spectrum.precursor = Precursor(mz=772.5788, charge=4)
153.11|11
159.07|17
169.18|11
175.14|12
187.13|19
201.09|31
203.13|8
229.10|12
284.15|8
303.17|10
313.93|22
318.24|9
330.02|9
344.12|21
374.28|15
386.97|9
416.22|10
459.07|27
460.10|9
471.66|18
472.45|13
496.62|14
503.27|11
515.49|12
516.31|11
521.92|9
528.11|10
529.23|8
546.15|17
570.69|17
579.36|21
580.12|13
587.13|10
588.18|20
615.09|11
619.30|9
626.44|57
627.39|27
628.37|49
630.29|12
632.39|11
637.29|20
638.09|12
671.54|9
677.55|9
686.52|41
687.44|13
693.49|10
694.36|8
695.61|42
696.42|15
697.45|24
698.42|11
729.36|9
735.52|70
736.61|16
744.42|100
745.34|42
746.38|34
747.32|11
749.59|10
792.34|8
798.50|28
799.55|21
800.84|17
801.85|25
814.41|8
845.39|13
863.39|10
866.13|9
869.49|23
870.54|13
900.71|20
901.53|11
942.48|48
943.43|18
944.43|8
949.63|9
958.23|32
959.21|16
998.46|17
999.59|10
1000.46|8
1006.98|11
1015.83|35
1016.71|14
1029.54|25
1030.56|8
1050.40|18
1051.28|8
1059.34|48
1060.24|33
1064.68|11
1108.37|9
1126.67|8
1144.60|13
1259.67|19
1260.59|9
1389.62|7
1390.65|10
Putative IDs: {"ESVHNHS[Phospho]DGDDVDIPMDDSPVNEEARK": "more likely than not, 65%", "ES[Phospho]VHNHSDGDDVDIPMDDSPVNEEARK": "less likely, 35%"}
From protein: Serine/arginine (SR)-type shuttling mRNA binding protein HRB1 (HRB1, P38922); Organism: Saccharomyces cerevisiae; Precursor neutral mass: 3086.286 Da
Labelled peaks under the best match:
b13++ or y13++ 744.42
b13-H2O++ or y13-H2O++ 735.52
y8+ 942.48
y25+++ or a8+ 958.23
y9+ 1029.54
b11++ 637.29
b11-H3PO4++ 588.18
y11+ 1259.67
y8+ 13C 943.43
b14++ or y14++ 800.84
y3+ 374.28
y7+ 845.39
y10+ 1144.60
y9++ 515.49
y5+ 632.39
y4+ 503.27
y12+ 1390.65
y2+ 303.17
b16-H3PO4++ 866.13
y11+ 13C 1260.59
y6-NH3+ 729.36
b5++ 284.15
y9+ 13C 1030.56
y10-H2O+ 1126.67
b13-H3PO4+ 1389.62

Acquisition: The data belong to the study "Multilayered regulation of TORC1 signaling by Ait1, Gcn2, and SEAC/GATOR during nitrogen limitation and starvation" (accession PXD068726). Taxon: Saccharomyces cerevisiae. The peptides result from digestion with trypsin. Instrument | Orbitrap Fusion Lumos. Fragments were measured at unit resolution, so match them within 0.5 m/z.